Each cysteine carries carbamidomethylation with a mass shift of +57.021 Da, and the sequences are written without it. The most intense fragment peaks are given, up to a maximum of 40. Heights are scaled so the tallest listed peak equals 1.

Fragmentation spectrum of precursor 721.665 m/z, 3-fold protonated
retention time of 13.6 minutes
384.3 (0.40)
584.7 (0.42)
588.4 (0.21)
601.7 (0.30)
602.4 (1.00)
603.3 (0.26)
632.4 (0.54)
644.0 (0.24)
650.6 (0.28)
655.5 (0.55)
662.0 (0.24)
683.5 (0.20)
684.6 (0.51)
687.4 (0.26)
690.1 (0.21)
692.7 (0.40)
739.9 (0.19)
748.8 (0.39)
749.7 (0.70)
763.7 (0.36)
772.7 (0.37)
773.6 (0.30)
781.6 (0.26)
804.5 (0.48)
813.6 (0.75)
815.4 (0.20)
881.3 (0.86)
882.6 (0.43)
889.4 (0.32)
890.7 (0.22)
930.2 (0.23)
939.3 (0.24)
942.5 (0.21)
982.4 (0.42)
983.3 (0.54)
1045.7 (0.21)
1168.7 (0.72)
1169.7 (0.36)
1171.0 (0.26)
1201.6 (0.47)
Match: QASDK(+8)EER(+10)PSQGDDSENSR(+10)
Conf.: 99%
Mods: a heavy SILAC label on K5, a heavy SILAC label on R8 and a heavy SILAC label on R19 | Molecular formula: C63[13C]18H131N19[15N]10O39 | Theoretical neutral mass: 2161.9466 Da | Matched intensity: 46% | Cleavages seen: 9 of 18 | Protein match: Afadin (Afdn, Q9QZQ1) | Protein positions: 179-197 | Species: Mus musculus | Observed mass: 2161.973 Da | Order taken from the database: Q1-A2, P9-Q11, G12-D14, S15-R19
Marked peaks:
602.4	y5+
889.4	y8+
1201.6	y11+
601.7	y11++
684.6	y12++
748.8	y13++
813.6	y14++
881.3	y15++
588.4	y15+++
939.3	y16++
982.4	y17++
655.5	y17+++
781.6	b14++
815.4	y7-NH3+
739.9	y13-H2O++
930.2	y16-H2O++
603.3	y5+ iso1

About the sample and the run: The sample was prepared from Mus musculus. Conditions of this sample: material: embryonic stem cells; silac mix: empty vector IP (light) vs Tet1 FLAG IP (heavy). The peptides result from digestion with trypsin. The measurements used LTQ Orbitrap Velos as the mass spectrometer and CID for fragmentation. Fragments were measured at unit resolution, so match them within 0.5 m/z.